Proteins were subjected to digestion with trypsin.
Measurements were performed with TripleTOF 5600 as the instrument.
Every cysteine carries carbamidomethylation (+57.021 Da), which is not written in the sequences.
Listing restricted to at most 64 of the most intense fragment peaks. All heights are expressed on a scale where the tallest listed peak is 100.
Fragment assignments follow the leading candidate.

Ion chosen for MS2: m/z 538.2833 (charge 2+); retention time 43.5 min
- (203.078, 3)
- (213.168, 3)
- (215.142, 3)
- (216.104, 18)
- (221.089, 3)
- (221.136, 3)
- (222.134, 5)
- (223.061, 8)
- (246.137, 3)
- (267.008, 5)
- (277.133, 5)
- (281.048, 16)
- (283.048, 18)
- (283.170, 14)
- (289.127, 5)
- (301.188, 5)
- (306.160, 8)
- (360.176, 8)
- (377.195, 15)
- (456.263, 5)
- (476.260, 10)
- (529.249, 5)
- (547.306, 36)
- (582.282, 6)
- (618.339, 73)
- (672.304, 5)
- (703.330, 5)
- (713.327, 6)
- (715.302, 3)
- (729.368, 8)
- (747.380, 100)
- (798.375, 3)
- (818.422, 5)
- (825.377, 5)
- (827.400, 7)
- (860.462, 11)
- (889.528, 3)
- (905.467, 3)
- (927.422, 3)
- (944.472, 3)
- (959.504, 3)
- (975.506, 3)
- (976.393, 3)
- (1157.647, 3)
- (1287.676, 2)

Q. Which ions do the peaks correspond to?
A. 747.380 [y7], 618.339 [y6], 547.306 [y5], 377.195 [y3], 860.462 [y8], 476.260 [y4], 306.160 [y2], 360.176 [y3-NH3], 729.368 [y7-H2O], 582.282 [b7-H2O], 944.472 [y9-NH3]

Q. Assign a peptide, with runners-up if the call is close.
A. {"GGTLEAAVAMR": "very strong, 99%"}

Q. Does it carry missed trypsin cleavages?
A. Missed sites: 0.